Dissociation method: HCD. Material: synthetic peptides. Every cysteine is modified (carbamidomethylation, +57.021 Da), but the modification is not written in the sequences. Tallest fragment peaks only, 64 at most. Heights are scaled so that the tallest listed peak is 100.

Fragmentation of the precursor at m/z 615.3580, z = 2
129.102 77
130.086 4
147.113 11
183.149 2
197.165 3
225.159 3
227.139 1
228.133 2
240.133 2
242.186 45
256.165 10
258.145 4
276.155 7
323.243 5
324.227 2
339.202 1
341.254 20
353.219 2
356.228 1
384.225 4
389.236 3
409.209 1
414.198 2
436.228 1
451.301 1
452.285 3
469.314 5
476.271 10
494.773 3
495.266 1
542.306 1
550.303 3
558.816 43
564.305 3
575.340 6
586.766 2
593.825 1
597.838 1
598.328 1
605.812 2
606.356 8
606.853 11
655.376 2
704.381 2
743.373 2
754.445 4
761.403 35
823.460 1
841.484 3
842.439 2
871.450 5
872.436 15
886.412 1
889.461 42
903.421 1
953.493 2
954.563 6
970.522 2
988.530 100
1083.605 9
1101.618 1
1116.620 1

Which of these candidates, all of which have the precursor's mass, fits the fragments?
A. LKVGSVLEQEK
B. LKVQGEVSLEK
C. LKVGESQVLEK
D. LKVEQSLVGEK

Candidate B: LKVQGEVSLEK. b and y ion matches: 12 for A, 21 for B, 14 for C and 12 for D.

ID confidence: very high
Marked peaks:
- y1+, 147.113
- y2+, 276.155
- y3+, 389.236
- y4+, 476.271
- y5+, 575.340
- y6+, 704.381
- y7+, 761.403
- y8+, 889.461
- y9+, 988.530
- y9++, 494.773
- y10+, 1116.620
- y10++, 558.816
- b2+, 242.186
- b3+, 341.254
- b4+, 469.314
- b6+, 655.376
- b7+, 754.445
- b8+, 841.484
- b9+, 954.563
- b10+, 1083.605
- b10++, 542.306
- y1-H2O+, 129.102
- y1-NH3+, 130.086
- y2-H2O+, 258.145
- y8-H2O+, 871.450
- y8-NH3+, 872.436
- y8-H2O++, 436.228
- y9-H2O+, 970.522
- y10-NH3++, 550.303
- b2-NH3+, 225.159
- b3-H2O+, 323.243
- b3-NH3+, 324.227
- b4-H2O+, 451.301
- b4-NH3+, 452.285
- b8-H2O+, 823.460
- prec-H2O++, 606.356
- int VQ, 228.133
- int KVQ, 356.228
- int VQGE, 414.198
- prec-H2O++ isotope, 606.853